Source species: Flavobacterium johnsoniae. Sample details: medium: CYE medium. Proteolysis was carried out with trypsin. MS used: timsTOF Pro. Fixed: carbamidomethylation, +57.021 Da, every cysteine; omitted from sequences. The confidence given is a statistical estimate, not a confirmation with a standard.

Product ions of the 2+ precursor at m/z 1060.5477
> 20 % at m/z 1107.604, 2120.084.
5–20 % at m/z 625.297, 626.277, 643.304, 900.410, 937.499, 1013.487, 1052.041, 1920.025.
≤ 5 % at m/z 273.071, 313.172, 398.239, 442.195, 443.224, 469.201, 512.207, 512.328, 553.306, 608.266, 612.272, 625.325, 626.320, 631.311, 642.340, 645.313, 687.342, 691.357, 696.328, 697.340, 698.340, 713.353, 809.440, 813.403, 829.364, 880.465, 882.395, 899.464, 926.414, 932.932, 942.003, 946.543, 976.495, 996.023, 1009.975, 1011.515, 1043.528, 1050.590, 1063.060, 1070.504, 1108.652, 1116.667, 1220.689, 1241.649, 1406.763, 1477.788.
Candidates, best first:
  EAGTGNIADAIGLGAAIDYVTK (prob. 0.99)
PTMs: none | Neutral mass: 2119.081 Da
Peaks accounted for:
b6-H2O: 512.207
b7-H2O: 625.297
y5: 625.325
b7-NH3: 626.277
b7: 643.304
b8-H2O: 696.328
y7: 809.440
b9: 829.364
y8: 880.465
b10-H2O: 882.395
b10: 900.410
y9: 937.499
y21(2+): 996.023
b11: 1013.487
y10: 1050.590
parent-NH3(2+): 1052.041
b12: 1070.504
y11: 1107.604
y12: 1220.689
y14: 1406.763
y15: 1477.788
y20: 1920.025
parent: 2120.084